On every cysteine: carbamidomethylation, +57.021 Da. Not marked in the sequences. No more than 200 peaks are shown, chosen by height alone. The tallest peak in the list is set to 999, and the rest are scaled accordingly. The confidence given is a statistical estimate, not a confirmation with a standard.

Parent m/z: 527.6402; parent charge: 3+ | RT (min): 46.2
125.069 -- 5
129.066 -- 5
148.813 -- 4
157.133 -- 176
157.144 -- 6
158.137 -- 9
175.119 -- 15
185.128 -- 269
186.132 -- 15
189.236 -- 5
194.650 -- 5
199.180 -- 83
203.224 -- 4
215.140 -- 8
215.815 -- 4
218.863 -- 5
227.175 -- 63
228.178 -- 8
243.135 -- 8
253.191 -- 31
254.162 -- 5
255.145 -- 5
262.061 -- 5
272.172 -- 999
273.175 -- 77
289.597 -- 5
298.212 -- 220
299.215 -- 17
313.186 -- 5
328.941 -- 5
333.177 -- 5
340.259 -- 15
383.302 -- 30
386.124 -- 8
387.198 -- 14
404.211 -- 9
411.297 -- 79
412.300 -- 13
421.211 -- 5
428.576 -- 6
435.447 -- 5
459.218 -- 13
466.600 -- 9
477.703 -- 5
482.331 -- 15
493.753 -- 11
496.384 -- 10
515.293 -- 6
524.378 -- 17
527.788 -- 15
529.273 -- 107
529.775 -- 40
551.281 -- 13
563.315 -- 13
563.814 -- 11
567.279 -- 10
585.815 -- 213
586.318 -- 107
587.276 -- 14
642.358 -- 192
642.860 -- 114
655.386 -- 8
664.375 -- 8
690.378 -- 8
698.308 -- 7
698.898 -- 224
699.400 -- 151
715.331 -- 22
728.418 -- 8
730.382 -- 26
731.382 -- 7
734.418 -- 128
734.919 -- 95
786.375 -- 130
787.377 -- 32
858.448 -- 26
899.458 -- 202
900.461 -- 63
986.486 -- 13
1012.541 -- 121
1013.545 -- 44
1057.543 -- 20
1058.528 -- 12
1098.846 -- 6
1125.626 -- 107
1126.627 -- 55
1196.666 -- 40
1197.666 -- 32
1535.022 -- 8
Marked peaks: {"175.119": "y1 +R", "272.172": "y2 +P", "387.198": "y3 +D", "515.293": "y4 +K", "730.382": "y6 +SQ", "858.448": "y7 +Q", "493.753": "y8++ +Q", "1057.543": "y9 +A", "529.273": "y9++", "585.815": "y10++ +I", "642.358": "y11++ +L", "428.576": "y11+++", "698.898": "y12++ +L", "734.418": "y13++ +A", "185.128": "b2 +LA", "298.212": "b3 +L", "411.297": "b4 +L", "524.378": "b5 +I", "254.162": "y2-H2O", "255.145": "y2-NH3", "421.211": "y7-NH3++", "690.378": "y12-NH3++", "157.133": "a2", "383.302": "a4", "496.384": "a5", "199.180": "int. LL-CO", "227.175": "int. LL", "313.186": "int. IAQ", "340.259": "int. LLI", "459.218": "int. SQKD", "158.137": "a2 iso1", "186.132": "b2 iso1", "228.178": "int. LL iso1", "273.175": "y2 iso1", "299.215": "b3 iso1", "412.300": "b4 iso1", "529.775": "y9++ iso1", "586.318": "y10++ iso1", "642.860": "y11++ iso1", "699.400": "y12++ iso1", "731.382": "y6 iso1", "734.919": "y13++ iso1"}
Proposed peptide: LALLIAQQSQKDPR [0.99]
Chemical formula: C69H121N21O21; Calculated monoisotopic mass: 1579.9046 Da; Error: -3.7 ppm; Backbone bonds with an ion: 12 of 13; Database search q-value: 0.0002; Organism: Schizosaccharomyces pombe; Measured neutral mass: 1579.899 Da

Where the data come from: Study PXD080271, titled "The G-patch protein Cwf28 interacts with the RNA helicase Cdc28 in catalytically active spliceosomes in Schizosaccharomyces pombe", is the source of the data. Species: Schizosaccharomyces pombe. Sample conditions: strain: h- cwf28-TAP::KanMX4; genotype: Cwf28 C-terminally TAP-tagged; material: tandem affinity purification eluate from cells; treatment: bait: Cwf28-TAP; medium: YE + 5S, 32 °C; extract: tandem affinity purification, tryptic digest. Proteolytic enzyme: trypsin. The spectra come from LTQ Orbitrap Elite, and fragmentation was by HCD.